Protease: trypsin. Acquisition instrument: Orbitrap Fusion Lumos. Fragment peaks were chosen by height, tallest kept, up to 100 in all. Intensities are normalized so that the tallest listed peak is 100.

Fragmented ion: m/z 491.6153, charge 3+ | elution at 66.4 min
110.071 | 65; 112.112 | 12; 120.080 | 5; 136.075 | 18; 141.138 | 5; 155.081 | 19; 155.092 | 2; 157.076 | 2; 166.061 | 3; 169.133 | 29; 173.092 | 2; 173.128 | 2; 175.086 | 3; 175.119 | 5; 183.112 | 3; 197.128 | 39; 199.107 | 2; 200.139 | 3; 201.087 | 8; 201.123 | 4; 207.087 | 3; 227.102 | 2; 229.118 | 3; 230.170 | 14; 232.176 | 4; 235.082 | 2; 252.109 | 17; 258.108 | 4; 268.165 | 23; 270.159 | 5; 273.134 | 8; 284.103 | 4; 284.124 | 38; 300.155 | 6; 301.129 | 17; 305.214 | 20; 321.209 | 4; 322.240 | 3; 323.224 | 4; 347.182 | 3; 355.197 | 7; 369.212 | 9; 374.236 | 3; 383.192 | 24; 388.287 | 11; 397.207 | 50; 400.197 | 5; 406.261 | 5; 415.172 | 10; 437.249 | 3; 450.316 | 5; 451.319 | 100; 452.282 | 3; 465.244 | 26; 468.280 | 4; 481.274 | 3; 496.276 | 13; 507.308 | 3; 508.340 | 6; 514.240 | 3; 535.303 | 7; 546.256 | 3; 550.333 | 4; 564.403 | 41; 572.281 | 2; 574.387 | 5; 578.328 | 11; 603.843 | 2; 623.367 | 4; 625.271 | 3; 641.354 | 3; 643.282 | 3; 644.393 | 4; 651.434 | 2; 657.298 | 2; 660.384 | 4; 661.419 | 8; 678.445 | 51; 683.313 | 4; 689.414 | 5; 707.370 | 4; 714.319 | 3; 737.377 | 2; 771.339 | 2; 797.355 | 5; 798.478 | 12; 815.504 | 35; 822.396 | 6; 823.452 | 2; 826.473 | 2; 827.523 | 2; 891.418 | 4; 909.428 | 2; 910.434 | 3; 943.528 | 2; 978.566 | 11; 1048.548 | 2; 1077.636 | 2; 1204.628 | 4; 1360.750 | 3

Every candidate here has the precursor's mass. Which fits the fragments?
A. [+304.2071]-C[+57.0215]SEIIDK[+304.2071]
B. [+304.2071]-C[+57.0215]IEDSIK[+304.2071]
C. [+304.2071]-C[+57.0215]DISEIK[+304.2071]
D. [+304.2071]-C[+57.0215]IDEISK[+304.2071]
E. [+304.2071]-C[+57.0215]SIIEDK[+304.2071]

Pick B, [+304.2071]-C[+57.0215]IEDSIK[+304.2071]. Matched ions (b and y): 2 for A, 8 for B, 4 for C, 5 for D and 2 for E.

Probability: 98%
Peak identities: 451.319 is y1 +K[+304.2071]; 564.403 is y2 +I; 651.434 is y3 +S; 465.244 is b1 +[+304.2071]-C[+57.0215]; 578.328 is b2 +I; 707.370 is b3 +E; 822.396 is b4 +D; 909.428 is b5 +S; 891.418 is b5-18; 437.249 is a1; 550.333 is a2; 305.214 is whole tag